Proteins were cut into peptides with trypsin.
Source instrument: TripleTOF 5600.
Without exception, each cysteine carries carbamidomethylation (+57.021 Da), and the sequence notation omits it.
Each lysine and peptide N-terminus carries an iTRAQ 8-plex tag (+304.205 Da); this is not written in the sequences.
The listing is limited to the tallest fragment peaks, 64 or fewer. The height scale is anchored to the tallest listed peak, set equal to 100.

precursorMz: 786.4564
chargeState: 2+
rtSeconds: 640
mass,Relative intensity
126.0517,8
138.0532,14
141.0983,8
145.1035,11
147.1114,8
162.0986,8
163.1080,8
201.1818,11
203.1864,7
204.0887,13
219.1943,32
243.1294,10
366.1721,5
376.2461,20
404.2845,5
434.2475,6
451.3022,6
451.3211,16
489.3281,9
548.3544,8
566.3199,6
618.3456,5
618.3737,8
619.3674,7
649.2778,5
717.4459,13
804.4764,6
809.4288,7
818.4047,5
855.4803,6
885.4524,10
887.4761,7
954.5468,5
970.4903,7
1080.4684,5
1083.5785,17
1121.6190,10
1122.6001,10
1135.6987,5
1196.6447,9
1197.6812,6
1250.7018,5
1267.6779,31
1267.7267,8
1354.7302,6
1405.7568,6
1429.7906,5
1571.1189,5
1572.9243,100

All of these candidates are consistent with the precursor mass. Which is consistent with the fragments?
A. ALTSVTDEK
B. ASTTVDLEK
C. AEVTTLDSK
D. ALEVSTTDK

Candidate D: ALEVSTTDK.

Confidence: 0.99
Labelled peaks:
* 376.25 = b1
* 451.32 = y1
* 489.33 = b2
* 618.37 = b3
* 717.45 = b4
* 804.48 = b5
* 855.48 = y5
* 954.55 = y6
* 1083.58 = y7
* 1121.62 = b8
* 1196.64 = y8